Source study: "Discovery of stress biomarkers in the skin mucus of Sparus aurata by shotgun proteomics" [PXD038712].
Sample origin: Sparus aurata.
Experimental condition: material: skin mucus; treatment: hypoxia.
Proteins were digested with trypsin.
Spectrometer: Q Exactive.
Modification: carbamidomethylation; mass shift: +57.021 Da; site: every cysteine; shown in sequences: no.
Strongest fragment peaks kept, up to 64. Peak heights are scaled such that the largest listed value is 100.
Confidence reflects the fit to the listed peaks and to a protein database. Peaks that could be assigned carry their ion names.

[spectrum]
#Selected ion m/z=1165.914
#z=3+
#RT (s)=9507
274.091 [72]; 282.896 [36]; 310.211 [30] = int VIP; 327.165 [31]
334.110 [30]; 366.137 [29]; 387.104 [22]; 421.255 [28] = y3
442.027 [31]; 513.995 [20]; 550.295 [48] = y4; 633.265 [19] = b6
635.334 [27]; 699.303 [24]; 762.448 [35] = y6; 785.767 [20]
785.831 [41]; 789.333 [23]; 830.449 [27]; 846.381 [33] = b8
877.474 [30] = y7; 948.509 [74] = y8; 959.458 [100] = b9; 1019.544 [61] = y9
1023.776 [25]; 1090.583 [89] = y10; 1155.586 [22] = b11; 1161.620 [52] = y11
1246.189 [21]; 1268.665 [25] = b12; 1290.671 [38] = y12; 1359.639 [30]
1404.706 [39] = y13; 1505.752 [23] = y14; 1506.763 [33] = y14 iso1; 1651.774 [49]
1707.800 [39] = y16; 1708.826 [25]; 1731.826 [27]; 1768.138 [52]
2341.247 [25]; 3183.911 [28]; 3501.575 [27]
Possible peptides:
* FPDMAANVIPVLMEFLSDTNEAAAADVLEFVR 99%
PTMs: none
Theoretical neutral mass: 3494.7102 Da
Matched intensity: 52%
Backbone bonds with an ion: 17 of 31
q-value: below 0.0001
Organism: Sparus aurata